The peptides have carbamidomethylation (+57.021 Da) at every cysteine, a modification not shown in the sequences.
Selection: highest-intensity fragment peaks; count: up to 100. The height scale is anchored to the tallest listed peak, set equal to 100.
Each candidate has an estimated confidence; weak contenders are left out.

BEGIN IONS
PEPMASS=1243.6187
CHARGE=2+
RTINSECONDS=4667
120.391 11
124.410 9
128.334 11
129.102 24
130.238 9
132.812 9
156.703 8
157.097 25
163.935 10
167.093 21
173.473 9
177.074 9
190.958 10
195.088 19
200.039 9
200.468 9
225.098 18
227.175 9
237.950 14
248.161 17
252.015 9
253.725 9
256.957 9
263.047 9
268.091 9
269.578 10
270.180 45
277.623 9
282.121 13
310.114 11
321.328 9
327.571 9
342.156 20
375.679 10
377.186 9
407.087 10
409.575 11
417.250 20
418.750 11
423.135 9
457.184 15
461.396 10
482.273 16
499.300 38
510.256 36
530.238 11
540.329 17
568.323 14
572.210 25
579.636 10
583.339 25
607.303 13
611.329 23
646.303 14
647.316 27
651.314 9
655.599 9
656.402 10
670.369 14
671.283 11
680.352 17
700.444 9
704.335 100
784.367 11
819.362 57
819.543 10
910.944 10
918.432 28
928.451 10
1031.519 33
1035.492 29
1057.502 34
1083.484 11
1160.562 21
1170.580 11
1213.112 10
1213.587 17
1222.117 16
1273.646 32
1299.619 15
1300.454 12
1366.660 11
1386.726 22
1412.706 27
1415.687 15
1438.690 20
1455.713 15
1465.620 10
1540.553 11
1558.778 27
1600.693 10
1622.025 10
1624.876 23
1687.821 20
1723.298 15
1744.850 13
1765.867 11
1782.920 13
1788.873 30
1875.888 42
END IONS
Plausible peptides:
  (carb)-LLFGHSTEGDILELVDGHFDTK 0.99
Modifications: carbamylation on the N-terminus
Chemical formula: C111H168N28O37
Theoretical neutral mass: 2485.2125 Da
Share of listed intensity explained: 52%
Bond coverage: 17 of 21
Protein match: Enolase-phosphatase E1 (ENOPH1, Q9UHY7)
Protein positions: 162-183
Neutral mass: 2485.223 Da
Order not shown by the fragments: G4-H5, G9-D10, F19-D20, T21-K22
Interpreted peaks: 129.102 is a1, 157.097 is b1, 167.093 is internal-GH-CO, 195.088 is internal-GH, 225.098 is internal-HS, 227.175 is internal-IL, 248.161 is y2, 270.180 is b2, 282.121 is internal-GHS, 310.114 is internal-DGH, 342.156 is internal-FGH, 417.250 is b3, 457.184 is internal-DGHF, 510.256 is y4, 583.339 is a5, 607.303 is b11++, 611.329 is b5, 647.316 is y5, 680.352 is b6-H2O, 704.335 is y6, 819.362 is y7, 918.432 is y8, 928.451 is b8, 1031.519 is y9, 1035.492 is y19++, 1160.562 is y10, 1213.587 is b11, 1273.646 is y11, 1386.726 is y12, 1455.713 is b13, 1558.778 is y14, 1687.821 is y15, 1788.873 is y16, 1875.888 is y17

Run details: Taxon: Homo sapiens. Cleaved with trypsin. Fragmentation by HCD.